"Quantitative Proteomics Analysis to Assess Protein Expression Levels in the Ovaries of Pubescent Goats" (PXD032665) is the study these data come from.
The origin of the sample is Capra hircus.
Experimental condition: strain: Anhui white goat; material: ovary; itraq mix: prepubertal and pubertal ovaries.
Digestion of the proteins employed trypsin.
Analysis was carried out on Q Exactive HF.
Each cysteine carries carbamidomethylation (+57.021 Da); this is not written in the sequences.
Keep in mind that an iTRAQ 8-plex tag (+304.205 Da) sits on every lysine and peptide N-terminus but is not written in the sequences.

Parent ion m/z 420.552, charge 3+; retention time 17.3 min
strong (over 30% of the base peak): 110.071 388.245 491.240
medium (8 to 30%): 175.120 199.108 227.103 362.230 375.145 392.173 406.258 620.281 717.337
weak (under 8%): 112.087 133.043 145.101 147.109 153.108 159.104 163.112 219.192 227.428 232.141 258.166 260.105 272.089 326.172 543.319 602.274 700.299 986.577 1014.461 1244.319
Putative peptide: THPEVCGR (0.99)
PTMs: only the fixed ones; Elemental formula: C45[13C]7H86N17[15N]O16S; Theoretical neutral mass: 1258.6395 Da; Share of listed intensity explained: 73%; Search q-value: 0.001; Protein match: TRAF-type zinc finger domain-containing protein 1 (TRAFD1, A0A452F170); Position in protein: 130-137; Protein's organism: Capra hircus; Measured neutral mass: 1258.634 Da; Residues whose order the peaks leave open: none
Peak identities: 110.071 (Imm-H), 112.087 (Imm-R-NH3), 133.043 (Imm-C(cam)), 175.120 (y1), 199.108 (internal PE-CO), 227.103 (internal PE), 232.141 (y2), 260.105 (internal VC), 326.172 (internal PEV), 375.145 (y3-NH3), 392.173 (y3), 406.258 (b1), 491.240 (y4), 543.319 (b2), 602.274 (y5-H2O), 620.281 (y5), 717.337 (y6)